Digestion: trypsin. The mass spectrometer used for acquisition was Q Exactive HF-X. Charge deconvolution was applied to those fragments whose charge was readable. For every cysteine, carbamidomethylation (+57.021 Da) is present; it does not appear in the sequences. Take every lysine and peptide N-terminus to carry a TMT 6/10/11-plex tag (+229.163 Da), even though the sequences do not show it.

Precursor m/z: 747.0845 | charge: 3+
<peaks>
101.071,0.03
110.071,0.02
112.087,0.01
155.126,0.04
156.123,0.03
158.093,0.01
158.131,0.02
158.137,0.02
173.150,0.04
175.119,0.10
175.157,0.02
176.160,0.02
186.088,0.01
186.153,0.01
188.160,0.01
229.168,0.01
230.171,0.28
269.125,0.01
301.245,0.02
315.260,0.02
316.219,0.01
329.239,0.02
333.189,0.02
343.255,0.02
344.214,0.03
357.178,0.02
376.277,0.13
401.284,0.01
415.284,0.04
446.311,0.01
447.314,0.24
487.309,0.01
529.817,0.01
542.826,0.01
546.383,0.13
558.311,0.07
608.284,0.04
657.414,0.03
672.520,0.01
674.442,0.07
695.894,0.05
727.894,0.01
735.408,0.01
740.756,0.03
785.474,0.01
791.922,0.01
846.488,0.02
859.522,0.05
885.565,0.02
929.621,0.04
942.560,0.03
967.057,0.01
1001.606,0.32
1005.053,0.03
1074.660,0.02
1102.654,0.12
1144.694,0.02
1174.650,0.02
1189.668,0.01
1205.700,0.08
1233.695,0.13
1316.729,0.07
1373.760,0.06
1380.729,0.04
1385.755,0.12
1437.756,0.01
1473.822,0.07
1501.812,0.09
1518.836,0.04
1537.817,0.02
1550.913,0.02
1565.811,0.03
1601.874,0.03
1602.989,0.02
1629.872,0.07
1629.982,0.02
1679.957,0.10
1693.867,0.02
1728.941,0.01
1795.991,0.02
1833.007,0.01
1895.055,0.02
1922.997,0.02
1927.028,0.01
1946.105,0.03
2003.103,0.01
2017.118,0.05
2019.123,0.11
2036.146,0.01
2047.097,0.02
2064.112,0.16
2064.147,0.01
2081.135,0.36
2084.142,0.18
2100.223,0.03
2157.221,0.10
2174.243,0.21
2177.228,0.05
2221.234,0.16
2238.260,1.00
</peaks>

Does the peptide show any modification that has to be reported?
Yes. To be listed: oxidation on M8.

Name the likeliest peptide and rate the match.
LKEGDTMM(ox)GQQVAK (90%) or LKEGDTM(ox)MGQQVAK (5%)
The peaks do not settle the modification site.

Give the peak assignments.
[(1001.61, "b5"), (230.17, "whole tag"), (447.31, "y2"), (1233.70, "b7"), (376.28, "y1"), (546.38, "y3"), (1102.65, "b6"), (1501.81, "b10-64"), (1205.70, "a7"), (1629.87, "b11-64"), (674.44, "y4"), (1316.73, "b8-64"), (1373.76, "b9-64"), (859.52, "y6"), (415.28, "b3^2"), (1380.73, "b8"), (942.56, "y7-64"), (657.41, "y4-17"), (101.07, "Imm-Q"), (1565.81, "b10"), (343.26, "b1"), (1074.66, "a6"), (1174.65, "y9-64"), (1537.82, "a10"), (1693.87, "b11"), (315.26, "a1"), (1437.76, "b9"), (672.52, "a2"), (1833.01, "y13-64"), (1728.94, "b12-64"), (785.47, "y5-17"), (542.83, "b6-18^2")]

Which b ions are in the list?
b1, b3, b5, b6, b7, b8, b9, b10 and b11.

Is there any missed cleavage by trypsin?
Yes: after K2 (1 in all).

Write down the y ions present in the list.
y1, y2, y3, y4 and y6.